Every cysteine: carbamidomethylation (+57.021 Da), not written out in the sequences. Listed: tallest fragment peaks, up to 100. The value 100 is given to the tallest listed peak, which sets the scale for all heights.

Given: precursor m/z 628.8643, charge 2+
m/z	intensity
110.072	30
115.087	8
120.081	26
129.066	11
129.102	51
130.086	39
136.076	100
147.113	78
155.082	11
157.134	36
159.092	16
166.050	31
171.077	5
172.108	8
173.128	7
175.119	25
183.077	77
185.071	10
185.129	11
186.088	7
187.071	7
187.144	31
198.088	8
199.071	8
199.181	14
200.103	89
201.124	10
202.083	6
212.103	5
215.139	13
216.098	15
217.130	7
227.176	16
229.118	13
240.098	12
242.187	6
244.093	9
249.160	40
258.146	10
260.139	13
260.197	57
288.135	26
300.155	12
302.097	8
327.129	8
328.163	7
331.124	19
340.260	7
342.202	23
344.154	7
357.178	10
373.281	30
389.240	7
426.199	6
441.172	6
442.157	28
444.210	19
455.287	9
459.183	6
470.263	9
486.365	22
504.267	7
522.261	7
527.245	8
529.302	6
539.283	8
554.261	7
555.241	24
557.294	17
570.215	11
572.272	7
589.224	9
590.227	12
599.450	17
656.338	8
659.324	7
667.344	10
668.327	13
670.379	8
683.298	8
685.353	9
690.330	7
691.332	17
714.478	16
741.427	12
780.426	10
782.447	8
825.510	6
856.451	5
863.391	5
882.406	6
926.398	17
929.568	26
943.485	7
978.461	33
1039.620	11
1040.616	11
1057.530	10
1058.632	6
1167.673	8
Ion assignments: 147.113 (y1+ +K), 260.197 (y2+ +L), 373.281 (y3+ +I), 486.365 (y4+ +L), 599.450 (y5+ +L), 714.478 (y6+ +D), 929.568 (y8+ +SQ), 200.103 (b2+ +AQ), 328.163 (b3+ +Q), 129.102 (y1-H2O+), 130.086 (y1-NH3+), 242.187 (y2-H2O+), 825.510 (y7-NH3+), 1039.620 (y9-H2O+), 1167.673 (y10-H2O+), 183.077 (b2-NH3+), 172.108 (a2+), 331.124 (SQD internal), 340.260 (LLI internal), 342.202 (DLL internal), 344.154 (QQS internal), 357.178 (QDL internal), 444.210 (SQDL internal), 455.287 (DLLI internal), 459.183 (QSQD internal), 470.263 (QDLL internal), 1040.616 (y9-H2O+ isotope)
Best hit: AQQSQDLLILK
Posterior probability: 0.99
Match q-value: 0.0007
Order not shown by the fragments: A1-Q2, S4-Q5

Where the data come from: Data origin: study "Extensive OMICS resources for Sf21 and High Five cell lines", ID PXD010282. Species listed for the study: Spodoptera frugiperda and Trichoplusia ni. Sample details: strain: Sf21; material: cells; extract: tryptic peptides, high pH reversed-phase prefractionated; method: MaxQuant Andromeda peak list, HCD FTMS. Proteins were subjected to digestion with trypsin. Charge deconvolution was applied to those fragments whose charge was readable.